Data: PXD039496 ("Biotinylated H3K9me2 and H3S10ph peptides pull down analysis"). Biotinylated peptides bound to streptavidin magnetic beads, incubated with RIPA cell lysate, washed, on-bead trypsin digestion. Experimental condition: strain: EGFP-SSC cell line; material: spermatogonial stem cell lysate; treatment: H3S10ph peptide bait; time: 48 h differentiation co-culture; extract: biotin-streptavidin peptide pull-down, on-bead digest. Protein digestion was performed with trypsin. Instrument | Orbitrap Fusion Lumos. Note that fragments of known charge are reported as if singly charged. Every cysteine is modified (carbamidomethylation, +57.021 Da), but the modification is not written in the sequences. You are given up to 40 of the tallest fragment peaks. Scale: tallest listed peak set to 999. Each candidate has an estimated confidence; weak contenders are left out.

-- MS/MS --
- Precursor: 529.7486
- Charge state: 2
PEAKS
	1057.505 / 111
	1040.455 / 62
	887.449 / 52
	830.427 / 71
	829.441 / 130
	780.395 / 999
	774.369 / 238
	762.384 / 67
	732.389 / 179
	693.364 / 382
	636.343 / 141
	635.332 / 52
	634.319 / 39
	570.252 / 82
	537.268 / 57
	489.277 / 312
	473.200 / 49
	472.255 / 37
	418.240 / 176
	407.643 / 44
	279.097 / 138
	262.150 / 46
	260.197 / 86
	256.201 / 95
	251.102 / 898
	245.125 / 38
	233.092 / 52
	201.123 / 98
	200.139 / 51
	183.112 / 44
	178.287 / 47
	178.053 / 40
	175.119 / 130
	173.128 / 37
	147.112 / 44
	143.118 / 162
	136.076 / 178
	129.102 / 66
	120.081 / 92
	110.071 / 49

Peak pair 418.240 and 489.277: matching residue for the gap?
Gap: 71.037 | Match: alanine (A) | Residue mass: 71.037

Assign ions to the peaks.
780.40 y8
251.10 a2
693.36 y7
489.28 y5
136.08 immonium Y
418.24 y4
636.34 y6
279.10 b2
175.12 y1
120.08 immonium F
762.38 y8-H2O
262.15 y2
245.13 y2-NH3
472.26 y5-NH3

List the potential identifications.
DYSGFAGVSR
Estimated probability: 0.99

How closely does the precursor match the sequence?
The calculated m/z equals 529.7487; accordingly, the error equals -0.2 ppm.

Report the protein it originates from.
Bcl-2-associated transcription factor 1 (Bclaf1, Q8K019), residues 784 to 793.